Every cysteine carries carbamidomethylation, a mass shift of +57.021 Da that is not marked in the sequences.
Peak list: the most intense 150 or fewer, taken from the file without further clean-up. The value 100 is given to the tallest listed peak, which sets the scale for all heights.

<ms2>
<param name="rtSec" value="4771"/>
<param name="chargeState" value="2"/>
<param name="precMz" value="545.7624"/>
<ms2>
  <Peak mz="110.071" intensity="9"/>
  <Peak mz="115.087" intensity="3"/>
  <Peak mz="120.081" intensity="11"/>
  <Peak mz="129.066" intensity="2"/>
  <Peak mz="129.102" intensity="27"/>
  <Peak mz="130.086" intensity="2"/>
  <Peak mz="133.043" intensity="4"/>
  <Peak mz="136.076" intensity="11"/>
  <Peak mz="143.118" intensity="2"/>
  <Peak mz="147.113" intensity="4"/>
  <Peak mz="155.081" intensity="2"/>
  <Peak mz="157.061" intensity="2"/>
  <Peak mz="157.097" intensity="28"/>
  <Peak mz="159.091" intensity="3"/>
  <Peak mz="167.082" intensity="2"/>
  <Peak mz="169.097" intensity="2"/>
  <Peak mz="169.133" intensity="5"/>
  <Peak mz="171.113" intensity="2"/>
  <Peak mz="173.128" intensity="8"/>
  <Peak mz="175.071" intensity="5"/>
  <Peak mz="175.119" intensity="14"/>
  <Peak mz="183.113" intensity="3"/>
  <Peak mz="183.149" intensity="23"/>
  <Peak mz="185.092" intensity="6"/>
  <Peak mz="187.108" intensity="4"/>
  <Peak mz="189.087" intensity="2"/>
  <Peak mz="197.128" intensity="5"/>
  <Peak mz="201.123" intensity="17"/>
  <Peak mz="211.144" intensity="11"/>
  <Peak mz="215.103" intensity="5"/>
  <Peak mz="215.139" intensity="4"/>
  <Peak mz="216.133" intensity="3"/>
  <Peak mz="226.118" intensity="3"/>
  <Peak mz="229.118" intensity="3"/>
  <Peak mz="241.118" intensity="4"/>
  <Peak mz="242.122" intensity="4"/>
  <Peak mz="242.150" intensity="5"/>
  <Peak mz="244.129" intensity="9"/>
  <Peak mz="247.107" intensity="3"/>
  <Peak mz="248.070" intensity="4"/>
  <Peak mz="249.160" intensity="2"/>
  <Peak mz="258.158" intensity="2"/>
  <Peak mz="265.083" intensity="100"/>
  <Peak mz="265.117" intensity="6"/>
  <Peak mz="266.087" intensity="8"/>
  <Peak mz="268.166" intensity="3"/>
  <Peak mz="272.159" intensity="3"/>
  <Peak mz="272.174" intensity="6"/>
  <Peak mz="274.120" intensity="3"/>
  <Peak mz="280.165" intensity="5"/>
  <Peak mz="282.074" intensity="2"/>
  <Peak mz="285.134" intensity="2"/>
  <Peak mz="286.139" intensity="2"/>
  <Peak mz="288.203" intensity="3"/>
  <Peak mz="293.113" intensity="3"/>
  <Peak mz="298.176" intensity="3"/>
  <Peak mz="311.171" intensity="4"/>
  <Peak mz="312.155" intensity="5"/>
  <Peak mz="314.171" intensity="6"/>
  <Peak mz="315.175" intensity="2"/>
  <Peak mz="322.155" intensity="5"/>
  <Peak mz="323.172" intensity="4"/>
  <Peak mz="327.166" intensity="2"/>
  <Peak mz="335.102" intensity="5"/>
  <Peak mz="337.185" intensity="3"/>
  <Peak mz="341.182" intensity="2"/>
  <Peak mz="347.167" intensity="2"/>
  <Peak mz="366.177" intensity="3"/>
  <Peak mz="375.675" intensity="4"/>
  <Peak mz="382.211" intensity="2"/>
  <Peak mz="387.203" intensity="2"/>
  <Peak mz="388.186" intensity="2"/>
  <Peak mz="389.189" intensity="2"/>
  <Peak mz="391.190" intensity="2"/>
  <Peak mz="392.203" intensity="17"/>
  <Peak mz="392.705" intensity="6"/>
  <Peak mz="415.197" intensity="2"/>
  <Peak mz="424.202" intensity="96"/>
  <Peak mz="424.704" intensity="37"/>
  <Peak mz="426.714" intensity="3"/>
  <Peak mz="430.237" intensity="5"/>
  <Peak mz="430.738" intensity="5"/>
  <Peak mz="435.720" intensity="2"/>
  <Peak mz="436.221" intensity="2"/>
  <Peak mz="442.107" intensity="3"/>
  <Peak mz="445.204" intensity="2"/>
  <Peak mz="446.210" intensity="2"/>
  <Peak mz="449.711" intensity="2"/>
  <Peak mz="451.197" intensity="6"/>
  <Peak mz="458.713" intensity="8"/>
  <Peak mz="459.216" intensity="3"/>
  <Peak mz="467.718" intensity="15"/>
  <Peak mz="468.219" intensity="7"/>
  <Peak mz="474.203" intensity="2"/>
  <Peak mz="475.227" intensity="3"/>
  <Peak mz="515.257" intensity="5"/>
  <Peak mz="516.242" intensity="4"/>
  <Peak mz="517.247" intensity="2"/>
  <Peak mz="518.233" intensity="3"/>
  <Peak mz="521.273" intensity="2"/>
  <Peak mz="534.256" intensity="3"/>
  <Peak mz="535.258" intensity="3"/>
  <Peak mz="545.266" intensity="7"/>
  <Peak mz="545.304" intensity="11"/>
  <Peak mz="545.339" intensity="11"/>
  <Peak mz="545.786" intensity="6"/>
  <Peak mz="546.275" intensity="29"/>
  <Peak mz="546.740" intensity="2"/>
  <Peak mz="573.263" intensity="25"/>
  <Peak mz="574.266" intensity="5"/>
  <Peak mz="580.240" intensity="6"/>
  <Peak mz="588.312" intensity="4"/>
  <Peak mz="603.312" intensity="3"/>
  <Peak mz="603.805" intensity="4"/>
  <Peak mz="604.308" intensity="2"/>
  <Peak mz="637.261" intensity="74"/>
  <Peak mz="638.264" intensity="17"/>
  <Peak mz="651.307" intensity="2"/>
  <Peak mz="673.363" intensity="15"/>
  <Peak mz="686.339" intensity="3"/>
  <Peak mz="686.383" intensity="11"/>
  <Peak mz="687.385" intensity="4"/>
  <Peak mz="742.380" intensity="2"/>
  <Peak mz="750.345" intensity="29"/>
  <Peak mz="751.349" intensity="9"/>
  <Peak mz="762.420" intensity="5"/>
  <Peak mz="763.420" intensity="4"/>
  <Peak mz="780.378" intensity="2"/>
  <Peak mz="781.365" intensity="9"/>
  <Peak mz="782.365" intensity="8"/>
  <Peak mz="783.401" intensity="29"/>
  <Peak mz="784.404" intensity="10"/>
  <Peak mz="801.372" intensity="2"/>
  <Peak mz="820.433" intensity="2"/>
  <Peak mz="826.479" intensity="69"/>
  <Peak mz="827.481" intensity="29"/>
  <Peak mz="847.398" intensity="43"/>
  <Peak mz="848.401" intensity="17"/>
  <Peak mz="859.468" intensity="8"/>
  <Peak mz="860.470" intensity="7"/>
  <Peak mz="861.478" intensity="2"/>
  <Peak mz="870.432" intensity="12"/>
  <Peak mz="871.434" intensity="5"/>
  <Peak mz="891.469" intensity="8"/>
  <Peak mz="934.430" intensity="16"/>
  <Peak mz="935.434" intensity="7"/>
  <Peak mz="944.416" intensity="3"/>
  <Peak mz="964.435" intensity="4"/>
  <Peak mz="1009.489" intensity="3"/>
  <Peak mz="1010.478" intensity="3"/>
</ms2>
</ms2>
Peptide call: [Carbamyl]-LSPLGEEM[Oxidation]R [0.85]
PTMs: carbamylation on the N-terminus and oxidation on M8
Elemental formula: C44H75N13O17S
Cleavages seen: 8 of 8
Protein: Apolipoprotein A-I (APOA1, P02647)
Protein positions: 165-173
Order taken from the database: none
Peak labels: 175.119 y1+ | 322.155 y2+ | 451.197 y3+ | 580.240 y4+ | 637.261 y5+ | 750.345 y6+ | 375.675 y6++ | 847.398 y7+ | 424.202 y7++ | 934.430 y8+ | 467.718 y8++ | 157.097 b1+ | 244.129 b2+ | 341.182 b3+ | 258.158 y2-CH4SO+ | 516.242 y4-CH4SO+ | 573.263 y5-CH4SO+ | 783.401 y7-CH4SO+ | 392.203 y7-CH4SO++ | 415.197 y7-H2O++ | 870.432 y8-CH4SO+ | 435.720 y8-CH4SO++ | 458.713 y8-H2O++ | 226.118 b2-H2O+ | 323.172 b3-H2O+ | 129.102 a1+ | 216.133 a2+ | 268.166 PLG internal | 280.165 SPL-H2O internal | 298.176 SPL internal | 392.705 y7-CH4SO++ M+1 | 424.704 y7++ M+1 | 436.221 y8-CH4SO++ M+1 | 459.216 y8-H2O++ M+1 | 468.219 y8++ M+1 | 517.247 y4-CH4SO+ M+1 | 574.266 y5-CH4SO+ M+1 | 638.264 y5+ M+1 | 751.349 y6+ M+1 | 784.404 y7-CH4SO+ M+1 | 848.401 y7+ M+1 | 871.434 y8-CH4SO+ M+1 | 935.434 y8+ M+1

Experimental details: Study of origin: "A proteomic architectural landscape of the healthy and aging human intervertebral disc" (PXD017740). The sample comes from Homo sapiens. Peptides were produced with trypsin as the protease. Instrument: Orbitrap Fusion Lumos, HCD.